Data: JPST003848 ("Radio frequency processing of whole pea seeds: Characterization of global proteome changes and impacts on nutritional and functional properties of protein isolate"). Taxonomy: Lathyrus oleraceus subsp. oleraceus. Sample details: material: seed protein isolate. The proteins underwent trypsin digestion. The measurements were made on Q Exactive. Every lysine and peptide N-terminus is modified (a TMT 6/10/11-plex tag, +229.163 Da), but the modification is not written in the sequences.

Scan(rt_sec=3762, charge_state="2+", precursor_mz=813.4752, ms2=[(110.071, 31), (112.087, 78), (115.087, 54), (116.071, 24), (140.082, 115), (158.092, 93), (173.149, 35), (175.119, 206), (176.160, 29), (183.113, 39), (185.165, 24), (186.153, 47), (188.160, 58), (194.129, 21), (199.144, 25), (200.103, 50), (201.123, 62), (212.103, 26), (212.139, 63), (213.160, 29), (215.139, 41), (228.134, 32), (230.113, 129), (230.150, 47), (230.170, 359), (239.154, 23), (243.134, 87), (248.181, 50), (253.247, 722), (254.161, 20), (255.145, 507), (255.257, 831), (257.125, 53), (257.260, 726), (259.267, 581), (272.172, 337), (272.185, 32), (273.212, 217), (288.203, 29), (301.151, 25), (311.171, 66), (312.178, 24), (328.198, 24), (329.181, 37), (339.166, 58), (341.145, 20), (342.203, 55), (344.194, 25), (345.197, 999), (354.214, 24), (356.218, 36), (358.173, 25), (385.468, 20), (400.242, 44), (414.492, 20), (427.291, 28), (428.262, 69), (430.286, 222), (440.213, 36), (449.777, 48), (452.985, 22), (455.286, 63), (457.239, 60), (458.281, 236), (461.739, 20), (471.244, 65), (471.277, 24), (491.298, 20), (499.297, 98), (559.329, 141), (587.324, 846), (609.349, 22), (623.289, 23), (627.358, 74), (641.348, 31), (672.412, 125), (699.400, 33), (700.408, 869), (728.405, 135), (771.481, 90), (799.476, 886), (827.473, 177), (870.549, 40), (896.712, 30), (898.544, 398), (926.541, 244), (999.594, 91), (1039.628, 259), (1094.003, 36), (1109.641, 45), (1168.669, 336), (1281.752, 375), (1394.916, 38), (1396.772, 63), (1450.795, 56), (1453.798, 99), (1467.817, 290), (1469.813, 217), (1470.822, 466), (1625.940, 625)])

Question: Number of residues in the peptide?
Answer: 13 residues in total.

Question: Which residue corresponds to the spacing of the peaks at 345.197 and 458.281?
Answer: Observed 113.084, residue mass 113.084, matched to leucine or isoleucine (L/I).

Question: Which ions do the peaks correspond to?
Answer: b1 at 345.197, b5 at 799.476, b4 at 700.408, b3 at 587.324, prec at 1625.940, y2-NH3 at 255.145, b6 at 898.544, y12 at 1281.752, intact tag at 230.170, y2 at 272.172, y11 at 1168.669, y10 at 1039.628, y9 at 926.541, b2 at 458.281, a2 at 430.286, y1 at 175.119, y8 at 827.473, a3 at 559.329, y7 at 728.405, internal TQ at 230.113, a4 at 672.412, y5 at 499.297, y1-NH3 at 158.092, b7 at 999.594, a5 at 771.481, internal IE at 243.134, immonium R-NH3 at 112.087, y6 at 627.358, y4 at 428.262, internal VTQ-H2O at 311.171, internal IELV at 455.286, internal VT at 201.123, internal ELV at 342.203, internal QAG at 257.125, internal QA at 200.103, b8-H2O at 1109.641, internal IE-CO at 215.139, a6 at 870.549, internal VT-H2O at 183.113, internal VTQ at 329.181, internal IEL at 356.218, internal AGV at 228.134, internal LV at 213.160, internal TQ-H2O at 212.103, internal TQAG at 358.173, internal TQA at 301.151, internal VV at 199.144, internal LV-CO at 185.165, y3-NH3 at 354.214, y2-H2O at 254.161

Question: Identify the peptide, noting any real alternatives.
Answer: DIELVVTQAGVPR, probability 99%

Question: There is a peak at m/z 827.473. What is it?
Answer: You are looking at y8 at m/z 827.473, which corresponds to the last 8 residues (VTQAGVPR), charge 1+.

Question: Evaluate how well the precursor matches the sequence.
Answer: The error is +0.5 ppm, given a calculated m/z of 813.4748.

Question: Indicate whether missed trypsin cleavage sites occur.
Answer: Count: 0.

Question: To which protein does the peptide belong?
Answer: NAC-A/B domain-containing protein (KIW84_032764, A0A9D4XU61, Pisum sativum), residues 166 to 178.